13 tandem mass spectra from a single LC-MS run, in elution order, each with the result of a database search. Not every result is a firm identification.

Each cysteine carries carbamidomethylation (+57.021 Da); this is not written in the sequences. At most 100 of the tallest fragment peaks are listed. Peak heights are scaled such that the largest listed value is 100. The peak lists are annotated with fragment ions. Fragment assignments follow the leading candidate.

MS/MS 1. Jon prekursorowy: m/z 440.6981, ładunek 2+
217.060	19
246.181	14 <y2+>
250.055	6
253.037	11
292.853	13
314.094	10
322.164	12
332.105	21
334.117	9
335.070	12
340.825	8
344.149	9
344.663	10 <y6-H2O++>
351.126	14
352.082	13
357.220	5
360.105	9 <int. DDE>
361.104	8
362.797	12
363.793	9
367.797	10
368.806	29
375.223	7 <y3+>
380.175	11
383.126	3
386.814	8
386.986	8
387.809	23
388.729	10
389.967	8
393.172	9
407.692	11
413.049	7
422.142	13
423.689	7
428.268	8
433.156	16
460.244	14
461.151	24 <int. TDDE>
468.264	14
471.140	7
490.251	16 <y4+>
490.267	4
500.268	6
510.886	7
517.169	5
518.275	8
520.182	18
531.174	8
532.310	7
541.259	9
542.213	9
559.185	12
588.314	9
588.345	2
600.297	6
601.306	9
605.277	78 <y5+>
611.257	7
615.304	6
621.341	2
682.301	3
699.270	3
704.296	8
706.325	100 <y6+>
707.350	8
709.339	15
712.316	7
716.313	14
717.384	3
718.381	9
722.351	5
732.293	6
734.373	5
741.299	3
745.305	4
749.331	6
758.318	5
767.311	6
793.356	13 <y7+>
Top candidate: SSTDDEVK 99%
Error: -0.6 ppm
Organism: Caulobacter vibrioides
Residues the ladder does not order: V7-K8

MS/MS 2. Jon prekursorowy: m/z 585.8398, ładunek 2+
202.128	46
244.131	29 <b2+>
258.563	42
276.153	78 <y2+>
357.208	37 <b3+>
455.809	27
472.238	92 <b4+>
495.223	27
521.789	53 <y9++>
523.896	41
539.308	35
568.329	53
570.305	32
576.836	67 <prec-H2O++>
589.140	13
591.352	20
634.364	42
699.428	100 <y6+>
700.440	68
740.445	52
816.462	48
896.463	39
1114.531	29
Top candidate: KDIDPVVKEK 98%
Error: -0.5 ppm
Organism: Caulobacter vibrioides
Residues the ladder does not order: P5-K8, E9-K10

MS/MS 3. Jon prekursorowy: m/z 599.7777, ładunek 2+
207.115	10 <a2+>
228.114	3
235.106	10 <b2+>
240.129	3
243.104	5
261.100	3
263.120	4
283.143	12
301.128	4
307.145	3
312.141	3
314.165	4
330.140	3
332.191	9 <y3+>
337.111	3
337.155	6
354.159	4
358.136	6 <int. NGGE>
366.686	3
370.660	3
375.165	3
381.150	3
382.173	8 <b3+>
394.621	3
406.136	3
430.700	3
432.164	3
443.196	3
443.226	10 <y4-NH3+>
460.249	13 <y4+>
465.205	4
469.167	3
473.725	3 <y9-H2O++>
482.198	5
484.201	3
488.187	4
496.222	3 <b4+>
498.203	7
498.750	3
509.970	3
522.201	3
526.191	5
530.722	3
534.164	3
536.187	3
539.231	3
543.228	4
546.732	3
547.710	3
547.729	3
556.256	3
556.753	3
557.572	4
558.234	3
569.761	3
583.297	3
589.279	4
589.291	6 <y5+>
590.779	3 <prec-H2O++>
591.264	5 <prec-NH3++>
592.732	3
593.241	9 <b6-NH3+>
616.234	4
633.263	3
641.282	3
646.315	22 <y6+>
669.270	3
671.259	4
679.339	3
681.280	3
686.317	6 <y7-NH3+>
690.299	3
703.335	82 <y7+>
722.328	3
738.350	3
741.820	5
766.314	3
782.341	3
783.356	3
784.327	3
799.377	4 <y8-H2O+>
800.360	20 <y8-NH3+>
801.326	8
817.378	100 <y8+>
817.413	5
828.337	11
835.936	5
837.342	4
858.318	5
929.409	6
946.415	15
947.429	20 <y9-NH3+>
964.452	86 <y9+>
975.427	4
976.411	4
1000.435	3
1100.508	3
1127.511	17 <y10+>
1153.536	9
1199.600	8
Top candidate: AYFNGGEQGQK 99%
Error: -0.5 ppm
Organism: Caulobacter vibrioides
Residues the ladder does not order: G9-K11

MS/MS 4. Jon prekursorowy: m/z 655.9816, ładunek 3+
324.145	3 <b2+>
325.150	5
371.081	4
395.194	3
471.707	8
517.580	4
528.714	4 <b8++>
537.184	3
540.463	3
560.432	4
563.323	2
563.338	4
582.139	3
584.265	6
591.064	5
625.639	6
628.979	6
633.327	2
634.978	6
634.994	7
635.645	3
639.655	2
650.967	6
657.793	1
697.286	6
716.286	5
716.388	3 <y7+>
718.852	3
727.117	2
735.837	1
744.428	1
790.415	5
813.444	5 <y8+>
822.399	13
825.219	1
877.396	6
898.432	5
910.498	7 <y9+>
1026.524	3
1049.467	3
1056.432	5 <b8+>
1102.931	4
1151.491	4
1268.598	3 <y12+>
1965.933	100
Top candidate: WHAM(ox)RDQDPPQVAEAAK 90%
Error: +3.4 ppm
Organism: Caulobacter vibrioides
Residues the ladder does not order: W1-H2, A3-R5, D6-D8, Q11-K17

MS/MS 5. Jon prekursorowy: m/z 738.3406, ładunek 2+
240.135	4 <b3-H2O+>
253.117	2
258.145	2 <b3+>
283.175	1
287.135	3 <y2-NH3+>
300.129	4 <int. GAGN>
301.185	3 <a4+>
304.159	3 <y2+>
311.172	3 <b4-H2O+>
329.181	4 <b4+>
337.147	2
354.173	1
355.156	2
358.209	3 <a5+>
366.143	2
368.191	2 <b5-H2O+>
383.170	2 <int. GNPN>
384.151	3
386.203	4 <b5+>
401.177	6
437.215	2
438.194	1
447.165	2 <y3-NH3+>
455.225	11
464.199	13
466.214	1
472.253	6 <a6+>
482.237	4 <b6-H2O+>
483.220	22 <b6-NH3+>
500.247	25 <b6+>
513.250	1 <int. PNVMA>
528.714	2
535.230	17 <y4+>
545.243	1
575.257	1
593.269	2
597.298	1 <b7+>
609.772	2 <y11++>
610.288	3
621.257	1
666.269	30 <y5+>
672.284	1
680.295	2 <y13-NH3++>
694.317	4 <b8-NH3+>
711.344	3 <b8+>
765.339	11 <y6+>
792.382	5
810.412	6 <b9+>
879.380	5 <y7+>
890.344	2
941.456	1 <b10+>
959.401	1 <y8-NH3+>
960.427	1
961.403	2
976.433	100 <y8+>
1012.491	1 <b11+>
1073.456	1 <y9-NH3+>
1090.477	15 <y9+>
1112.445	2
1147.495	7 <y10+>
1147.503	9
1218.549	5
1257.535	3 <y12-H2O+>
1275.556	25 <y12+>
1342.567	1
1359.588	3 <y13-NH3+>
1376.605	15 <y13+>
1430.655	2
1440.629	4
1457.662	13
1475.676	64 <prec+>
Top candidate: VTGAGNPNVMACER 99%
Error: +0.7 ppm
Organism: Caulobacter vibrioides
Residues the ladder does not order: E13-R14

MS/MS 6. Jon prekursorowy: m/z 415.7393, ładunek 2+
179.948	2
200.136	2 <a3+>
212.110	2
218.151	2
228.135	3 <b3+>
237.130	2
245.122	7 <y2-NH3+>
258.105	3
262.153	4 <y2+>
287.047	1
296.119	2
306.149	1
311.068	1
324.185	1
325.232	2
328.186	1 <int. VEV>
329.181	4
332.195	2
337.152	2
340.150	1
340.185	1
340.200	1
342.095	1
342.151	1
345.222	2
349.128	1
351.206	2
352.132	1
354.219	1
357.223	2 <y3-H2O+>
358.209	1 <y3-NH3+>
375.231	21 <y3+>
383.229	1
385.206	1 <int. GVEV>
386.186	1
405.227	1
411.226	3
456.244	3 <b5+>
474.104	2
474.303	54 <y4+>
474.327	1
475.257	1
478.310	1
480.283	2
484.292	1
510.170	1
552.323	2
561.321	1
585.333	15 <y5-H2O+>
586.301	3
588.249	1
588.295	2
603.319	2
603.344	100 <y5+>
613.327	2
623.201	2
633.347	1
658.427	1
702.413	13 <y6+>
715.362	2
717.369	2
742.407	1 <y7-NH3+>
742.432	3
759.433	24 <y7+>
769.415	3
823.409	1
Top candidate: AGVEVLSR 99%
Error: -2.1 ppm
Organism: Caulobacter vibrioides
Residues the ladder does not order: S7-R8

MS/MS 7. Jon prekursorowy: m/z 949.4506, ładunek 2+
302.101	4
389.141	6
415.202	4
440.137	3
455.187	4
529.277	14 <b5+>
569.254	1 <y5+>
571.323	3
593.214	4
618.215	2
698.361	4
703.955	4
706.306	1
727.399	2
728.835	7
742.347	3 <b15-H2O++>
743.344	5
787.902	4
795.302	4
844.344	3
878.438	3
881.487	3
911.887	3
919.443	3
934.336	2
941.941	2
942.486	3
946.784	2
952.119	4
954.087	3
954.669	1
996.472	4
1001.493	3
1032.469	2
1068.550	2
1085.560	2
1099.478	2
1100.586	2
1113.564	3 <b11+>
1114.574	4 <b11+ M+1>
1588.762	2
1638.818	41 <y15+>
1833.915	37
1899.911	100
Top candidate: GSDLRPAM(ox)GVLSEDGSYK 60% or another sequence or form 40%

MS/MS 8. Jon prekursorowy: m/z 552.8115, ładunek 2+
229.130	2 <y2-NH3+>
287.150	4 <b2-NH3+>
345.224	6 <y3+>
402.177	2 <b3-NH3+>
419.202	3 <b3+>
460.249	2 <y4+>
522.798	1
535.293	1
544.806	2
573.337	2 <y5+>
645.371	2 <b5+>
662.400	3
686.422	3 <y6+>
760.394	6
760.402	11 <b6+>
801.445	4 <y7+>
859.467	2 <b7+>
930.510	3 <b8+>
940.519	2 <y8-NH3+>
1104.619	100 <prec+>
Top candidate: FRDLLDVAR 99%
Error: -0.3 ppm
Organism: Caulobacter vibrioides
Residues the ladder does not order: F1-R2

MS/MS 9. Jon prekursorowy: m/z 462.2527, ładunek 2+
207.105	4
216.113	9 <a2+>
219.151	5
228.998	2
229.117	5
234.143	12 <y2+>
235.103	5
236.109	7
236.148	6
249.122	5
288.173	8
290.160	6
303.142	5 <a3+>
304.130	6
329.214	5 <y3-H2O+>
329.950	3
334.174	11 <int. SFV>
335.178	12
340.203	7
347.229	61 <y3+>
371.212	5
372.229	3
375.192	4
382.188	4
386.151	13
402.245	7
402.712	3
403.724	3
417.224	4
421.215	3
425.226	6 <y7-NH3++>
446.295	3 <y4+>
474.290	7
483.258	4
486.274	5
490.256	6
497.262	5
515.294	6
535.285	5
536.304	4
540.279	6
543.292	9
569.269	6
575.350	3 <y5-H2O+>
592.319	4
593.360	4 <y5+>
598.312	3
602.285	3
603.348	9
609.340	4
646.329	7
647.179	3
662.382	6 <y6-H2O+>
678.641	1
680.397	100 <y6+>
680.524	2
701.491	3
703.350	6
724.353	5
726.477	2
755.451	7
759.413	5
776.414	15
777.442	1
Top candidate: GWSFVLSK 99%
Error: -0.4 ppm
Organism: Caulobacter vibrioides
Residues the ladder does not order: G1-W2, S7-K8

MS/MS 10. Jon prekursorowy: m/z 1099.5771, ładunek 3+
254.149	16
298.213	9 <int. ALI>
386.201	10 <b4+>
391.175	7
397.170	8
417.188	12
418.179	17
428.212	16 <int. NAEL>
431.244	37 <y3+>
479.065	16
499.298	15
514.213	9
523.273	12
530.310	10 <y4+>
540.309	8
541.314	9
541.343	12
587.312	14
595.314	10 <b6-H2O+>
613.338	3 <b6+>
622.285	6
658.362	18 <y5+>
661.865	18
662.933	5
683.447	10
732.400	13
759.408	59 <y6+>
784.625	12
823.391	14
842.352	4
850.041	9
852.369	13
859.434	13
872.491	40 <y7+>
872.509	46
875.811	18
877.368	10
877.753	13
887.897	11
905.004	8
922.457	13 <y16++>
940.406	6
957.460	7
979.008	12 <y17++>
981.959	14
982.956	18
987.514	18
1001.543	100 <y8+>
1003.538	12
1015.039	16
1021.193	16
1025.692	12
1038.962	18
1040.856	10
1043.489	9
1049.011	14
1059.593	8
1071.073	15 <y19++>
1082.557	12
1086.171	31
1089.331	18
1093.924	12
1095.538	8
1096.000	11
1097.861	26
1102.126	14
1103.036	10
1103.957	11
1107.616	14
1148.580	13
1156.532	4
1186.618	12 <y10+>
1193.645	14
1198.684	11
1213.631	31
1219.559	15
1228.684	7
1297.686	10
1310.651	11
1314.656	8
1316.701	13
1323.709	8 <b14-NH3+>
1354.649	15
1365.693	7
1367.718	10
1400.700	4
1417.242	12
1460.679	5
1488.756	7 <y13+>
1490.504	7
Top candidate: ALNSINTNSGALIALQNLNSTNAELTQVQQR 90%
Error: -0.8 ppm
Residues the ladder does not order: A1-S4, I5-N6, T7-L12, I13-A14, Q16-L18, N19-T21, N22-A23, Q29-R31

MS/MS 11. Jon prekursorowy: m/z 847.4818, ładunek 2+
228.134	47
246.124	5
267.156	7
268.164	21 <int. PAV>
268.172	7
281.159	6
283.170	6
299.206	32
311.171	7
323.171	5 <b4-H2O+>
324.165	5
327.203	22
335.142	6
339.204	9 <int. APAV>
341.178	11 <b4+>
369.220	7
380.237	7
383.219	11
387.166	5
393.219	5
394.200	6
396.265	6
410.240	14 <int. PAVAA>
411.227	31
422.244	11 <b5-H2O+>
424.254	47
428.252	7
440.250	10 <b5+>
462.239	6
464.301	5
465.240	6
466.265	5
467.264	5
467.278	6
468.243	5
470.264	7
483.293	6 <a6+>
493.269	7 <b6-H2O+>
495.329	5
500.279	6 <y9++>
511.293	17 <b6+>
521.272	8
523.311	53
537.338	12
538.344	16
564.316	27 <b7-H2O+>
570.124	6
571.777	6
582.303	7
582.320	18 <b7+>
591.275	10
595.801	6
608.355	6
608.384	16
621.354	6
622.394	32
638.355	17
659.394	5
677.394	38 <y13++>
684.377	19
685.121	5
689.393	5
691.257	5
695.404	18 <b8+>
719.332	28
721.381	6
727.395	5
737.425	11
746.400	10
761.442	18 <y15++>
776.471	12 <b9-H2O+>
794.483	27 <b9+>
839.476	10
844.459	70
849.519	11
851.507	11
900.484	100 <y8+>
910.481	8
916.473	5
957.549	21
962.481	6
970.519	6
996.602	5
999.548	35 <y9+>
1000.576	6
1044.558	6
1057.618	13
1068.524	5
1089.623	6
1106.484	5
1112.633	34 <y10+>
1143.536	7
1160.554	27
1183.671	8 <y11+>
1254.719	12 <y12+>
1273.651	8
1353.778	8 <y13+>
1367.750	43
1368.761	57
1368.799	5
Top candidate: TAPAVAALVPDLETAVR 90%
Error: +4.7 ppm
Organism: Caulobacter vibrioides
Residues the ladder does not order: T1-A2, P3-A4, P10-R17

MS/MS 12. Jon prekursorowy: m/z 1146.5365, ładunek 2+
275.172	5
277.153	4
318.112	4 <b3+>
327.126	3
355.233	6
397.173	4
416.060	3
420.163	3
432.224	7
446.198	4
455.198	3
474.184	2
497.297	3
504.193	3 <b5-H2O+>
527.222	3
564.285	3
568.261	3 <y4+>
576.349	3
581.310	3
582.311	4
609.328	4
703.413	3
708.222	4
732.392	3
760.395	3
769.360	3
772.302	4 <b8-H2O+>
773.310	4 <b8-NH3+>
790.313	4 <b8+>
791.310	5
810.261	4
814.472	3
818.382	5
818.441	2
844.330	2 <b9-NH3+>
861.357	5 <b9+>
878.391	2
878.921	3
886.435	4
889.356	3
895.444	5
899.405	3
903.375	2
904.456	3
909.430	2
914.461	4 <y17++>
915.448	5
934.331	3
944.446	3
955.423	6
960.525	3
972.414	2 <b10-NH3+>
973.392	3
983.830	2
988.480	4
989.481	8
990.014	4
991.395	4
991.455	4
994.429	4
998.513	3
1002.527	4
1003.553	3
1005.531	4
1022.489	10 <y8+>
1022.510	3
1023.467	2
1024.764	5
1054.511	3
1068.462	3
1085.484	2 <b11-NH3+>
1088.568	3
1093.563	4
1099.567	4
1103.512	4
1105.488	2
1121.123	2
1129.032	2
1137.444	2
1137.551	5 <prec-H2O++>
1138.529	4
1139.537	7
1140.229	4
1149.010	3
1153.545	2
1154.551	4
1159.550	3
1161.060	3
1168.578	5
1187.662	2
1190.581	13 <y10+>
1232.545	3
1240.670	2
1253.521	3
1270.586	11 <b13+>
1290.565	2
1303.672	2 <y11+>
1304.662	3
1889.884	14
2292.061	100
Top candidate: GEMFGPGNAQLPAPPM(ox)LMFDR 85% or another sequence or form 15%
Error: +2.1 ppm
Organism: Caulobacter vibrioides
Residues the ladder does not order: G1-M3, G5-N8, P12-A13, P14-L17, M18-R21

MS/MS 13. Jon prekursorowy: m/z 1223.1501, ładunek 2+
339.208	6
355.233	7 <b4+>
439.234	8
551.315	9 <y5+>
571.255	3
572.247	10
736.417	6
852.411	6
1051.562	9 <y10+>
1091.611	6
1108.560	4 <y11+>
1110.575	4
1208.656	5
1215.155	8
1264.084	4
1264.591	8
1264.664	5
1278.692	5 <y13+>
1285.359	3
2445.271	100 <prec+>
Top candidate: LLAGEIEDGGVIAVGVTDGQLSFGK 60% or another sequence or form 40%

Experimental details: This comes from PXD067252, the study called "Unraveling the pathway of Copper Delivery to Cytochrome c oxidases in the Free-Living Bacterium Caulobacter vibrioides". Taxonomy: Caulobacter vibrioides NA1000. Conditions of this sample: strain: NA1000; material: whole cells. The proteins were cleaved with trypsin. The mass spectrometer was timsTOF Pro.